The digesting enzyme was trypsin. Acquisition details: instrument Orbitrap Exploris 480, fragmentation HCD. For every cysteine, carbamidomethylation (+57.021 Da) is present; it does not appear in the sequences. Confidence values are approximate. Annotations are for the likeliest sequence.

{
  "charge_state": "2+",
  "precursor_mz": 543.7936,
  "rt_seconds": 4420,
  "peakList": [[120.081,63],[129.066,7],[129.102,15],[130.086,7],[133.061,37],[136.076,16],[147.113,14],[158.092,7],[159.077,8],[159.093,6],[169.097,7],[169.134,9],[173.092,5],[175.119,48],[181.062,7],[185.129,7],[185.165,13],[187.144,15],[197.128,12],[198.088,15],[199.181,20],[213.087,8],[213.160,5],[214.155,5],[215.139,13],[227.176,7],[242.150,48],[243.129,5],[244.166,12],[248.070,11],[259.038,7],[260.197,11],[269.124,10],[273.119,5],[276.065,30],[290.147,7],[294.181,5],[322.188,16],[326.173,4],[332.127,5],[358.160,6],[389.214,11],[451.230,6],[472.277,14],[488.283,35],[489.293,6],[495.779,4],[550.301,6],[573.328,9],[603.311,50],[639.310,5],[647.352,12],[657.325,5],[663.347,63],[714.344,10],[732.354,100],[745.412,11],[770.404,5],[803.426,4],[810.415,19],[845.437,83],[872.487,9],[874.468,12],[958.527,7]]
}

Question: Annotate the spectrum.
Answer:
175.119,y1
290.147,y2
389.214,y3
488.283,y4
603.311,y5
732.354,y6
845.437,y7
958.527,y8
129.066,b2
242.150,b3
158.092,y1-NH3
273.119,y2-NH3
714.344,y6-H2O
214.155,a3
185.129,internal AI
199.181,internal II-CO
227.176,internal II
358.160,internal IED

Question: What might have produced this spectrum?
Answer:
#1 GAIIEDVVDR (confidence 99%)

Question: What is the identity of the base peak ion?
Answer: It is y6 at m/z 732.354: the last 6 residues (EDVVDR), charge 1+.

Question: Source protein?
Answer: Microvitellogenin-like (A0A8R2R0U4), residues 62 to 71.

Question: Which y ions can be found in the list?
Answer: y1, y2, y3, y4, y5, y6, y7 and y8.

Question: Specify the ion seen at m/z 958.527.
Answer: Peak m/z 958.527 -> y8: the last 8 residues (IIEDVVDR), charge 1+.